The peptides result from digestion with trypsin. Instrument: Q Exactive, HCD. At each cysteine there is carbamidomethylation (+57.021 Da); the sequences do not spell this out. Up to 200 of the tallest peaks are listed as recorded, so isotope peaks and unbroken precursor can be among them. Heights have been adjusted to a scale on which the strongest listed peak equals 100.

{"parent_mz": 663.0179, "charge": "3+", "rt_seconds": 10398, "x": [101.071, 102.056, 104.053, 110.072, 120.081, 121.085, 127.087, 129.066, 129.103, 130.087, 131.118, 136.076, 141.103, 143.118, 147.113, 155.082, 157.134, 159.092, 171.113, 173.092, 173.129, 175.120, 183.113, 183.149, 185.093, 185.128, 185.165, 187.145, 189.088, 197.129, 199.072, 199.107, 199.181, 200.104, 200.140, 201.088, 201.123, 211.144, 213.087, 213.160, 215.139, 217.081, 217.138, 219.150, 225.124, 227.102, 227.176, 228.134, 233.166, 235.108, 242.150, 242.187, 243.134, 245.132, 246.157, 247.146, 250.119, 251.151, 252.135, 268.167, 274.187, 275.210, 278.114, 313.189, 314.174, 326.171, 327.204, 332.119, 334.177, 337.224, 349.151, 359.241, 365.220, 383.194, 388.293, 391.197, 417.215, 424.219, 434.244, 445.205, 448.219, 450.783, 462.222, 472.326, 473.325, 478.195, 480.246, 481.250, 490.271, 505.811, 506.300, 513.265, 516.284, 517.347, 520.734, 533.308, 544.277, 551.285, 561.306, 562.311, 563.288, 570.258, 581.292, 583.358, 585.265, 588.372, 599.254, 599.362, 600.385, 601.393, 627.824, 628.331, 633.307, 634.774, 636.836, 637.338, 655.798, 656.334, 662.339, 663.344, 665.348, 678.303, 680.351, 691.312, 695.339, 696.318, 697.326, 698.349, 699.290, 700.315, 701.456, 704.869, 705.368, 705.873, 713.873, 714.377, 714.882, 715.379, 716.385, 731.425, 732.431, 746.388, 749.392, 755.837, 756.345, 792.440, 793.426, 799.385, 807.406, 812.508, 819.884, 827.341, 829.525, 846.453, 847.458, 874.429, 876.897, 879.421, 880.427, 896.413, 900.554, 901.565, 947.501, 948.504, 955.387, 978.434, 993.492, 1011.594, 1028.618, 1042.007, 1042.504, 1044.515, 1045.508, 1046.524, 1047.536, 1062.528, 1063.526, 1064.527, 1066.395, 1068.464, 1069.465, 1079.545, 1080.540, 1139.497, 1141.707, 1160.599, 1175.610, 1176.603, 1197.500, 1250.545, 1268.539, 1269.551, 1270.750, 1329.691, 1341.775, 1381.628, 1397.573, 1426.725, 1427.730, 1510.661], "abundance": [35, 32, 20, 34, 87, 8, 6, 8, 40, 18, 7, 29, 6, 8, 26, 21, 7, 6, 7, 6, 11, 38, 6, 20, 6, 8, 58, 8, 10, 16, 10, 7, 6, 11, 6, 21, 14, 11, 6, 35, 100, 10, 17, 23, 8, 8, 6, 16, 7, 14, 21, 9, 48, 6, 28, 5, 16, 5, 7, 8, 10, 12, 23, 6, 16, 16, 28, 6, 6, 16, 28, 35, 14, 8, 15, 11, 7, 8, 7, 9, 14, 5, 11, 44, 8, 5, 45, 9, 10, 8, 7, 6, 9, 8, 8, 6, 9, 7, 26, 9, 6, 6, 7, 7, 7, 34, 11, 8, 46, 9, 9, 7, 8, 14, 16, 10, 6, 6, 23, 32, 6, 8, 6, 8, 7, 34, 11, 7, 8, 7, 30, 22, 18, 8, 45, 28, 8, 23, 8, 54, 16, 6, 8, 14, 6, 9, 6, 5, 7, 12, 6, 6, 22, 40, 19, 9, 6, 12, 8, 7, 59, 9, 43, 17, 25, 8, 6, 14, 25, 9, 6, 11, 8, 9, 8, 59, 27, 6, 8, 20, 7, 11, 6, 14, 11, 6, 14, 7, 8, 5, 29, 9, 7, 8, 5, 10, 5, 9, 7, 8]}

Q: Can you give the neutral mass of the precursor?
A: With 1.00728 as the proton mass, (m/z − 1.00728) × 3 = 1986.032 Da.

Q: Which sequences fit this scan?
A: VLNYAPGPLDTDMQLLAR (very strong)

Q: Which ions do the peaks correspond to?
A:
- 1062.528: y9
- 185.165: a2
- 731.425: y6
- 600.385: y5
- 713.873: y13^2
- 480.246: int(PGPLD)
- 472.326: y4
- 947.501: y8
- 846.453: y7
- 175.120: y1
- 101.071: immonium Q
- 359.241: y3
- 213.160: b2
- 136.076: immonium Y
- 349.151: int(NYA)
- 714.377: y13^2 M+1
- 327.204: b3
- 246.157: y2
- 1063.526: y9 M+1
- 561.306: b5
- 704.869: y13-H2O^2
- 104.053: immonium M
- 847.458: y7 M+1
- 705.368: y13-H2O^2 M+1
- 948.504: y8 M+1
- 732.431: y6 M+1
- 326.171: int(PLD)
- 636.836: y11^2
- 365.220: int(PGPL)
- 1175.610: y10
- 391.197: int(LNY)
- 1044.515: y9-H2O
- 637.338: y11^2 M+1
- 490.271: b4
- 544.277: b5-NH3
- 481.250: int(PGPLD) M+1
- 601.393: y5 M+1
- 562.311: b5 M+1
- 1329.691: y12
- 749.392: y14^2
- 714.882: y13^2 M+2
- 473.325: y4 M+1
- 383.194: int(GPLD)
- 268.167: int(GPL)
- 705.873: y13-H2O^2 M+2
- 583.358: y5-NH3
- 581.292: int(PGPLDT)
- 698.349: b7-NH3
- 252.135: int(PGP)
- 1064.527: y9 M+2
- 665.348: y12^2
- 533.308: a5

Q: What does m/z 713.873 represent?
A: m/z 713.873, ion y13^2, the last 13 residues (PGPLDTDMQLLAR), charge 2+.

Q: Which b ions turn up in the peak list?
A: b2, b3, b4 and b5.